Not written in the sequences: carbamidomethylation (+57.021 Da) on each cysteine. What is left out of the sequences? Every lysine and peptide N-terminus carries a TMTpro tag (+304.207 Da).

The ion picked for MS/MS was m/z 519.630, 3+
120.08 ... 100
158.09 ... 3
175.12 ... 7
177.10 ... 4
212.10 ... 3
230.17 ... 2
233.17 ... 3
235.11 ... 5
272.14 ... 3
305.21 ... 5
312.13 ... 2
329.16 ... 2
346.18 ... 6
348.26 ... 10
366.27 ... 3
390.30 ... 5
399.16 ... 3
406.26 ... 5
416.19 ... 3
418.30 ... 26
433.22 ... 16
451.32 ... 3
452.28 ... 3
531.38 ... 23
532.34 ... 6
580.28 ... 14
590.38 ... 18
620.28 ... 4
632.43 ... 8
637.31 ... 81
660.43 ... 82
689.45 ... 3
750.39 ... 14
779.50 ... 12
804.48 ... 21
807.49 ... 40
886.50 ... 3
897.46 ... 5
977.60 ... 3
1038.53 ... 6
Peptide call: LLEFIGFSGNR
Estimated probability: 0.99
Other candidates: -
Mods: only the fixed ones | Chemical formula: C66[13C]7H114N16[15N]2O19 | Cleavages seen: 9 of 10 | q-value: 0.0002 | Source protein: Tetratricopeptide repeat protein 39B (Ttc39b, D3ZC96) | Location: 257-267 | Taxon: Rattus norvegicus | Neutral mass: 1555.868 Da
Fragment ions: 175.12 is y1+ +R, 346.18 is y3+ +GN, 433.22 is y4+ +S, 580.28 is y5+ +F, 637.31 is y6+ +G, 750.39 is y7+ +I, 897.46 is y8+ +F, 418.30 is b1+ +L, 531.38 is b2+ +L, 660.43 is b3+ +E, 807.49 is b4+ +F, 977.60 is b6+ +IG, 158.09 is y1-NH3+, 272.14 is y2-NH3+, 329.16 is y3-NH3+, 416.19 is y4-NH3+, 620.28 is y6-NH3+, 390.30 is a1+, 632.43 is a3+, 779.50 is a4+, 235.11 is internal FS, 120.08 is imm F, 305.21 is cleaved tag

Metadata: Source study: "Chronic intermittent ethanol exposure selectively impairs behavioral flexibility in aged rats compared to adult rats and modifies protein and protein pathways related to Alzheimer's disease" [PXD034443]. The sample material stems from Rattus norvegicus. Conditions of this sample: material: hippocampus; time: young adult (8 weeks old at start); tmt mix: ethanol gavage and water gavage rats; fraction: 1. Digestion: trypsin. Instrument | Q Exactive HF.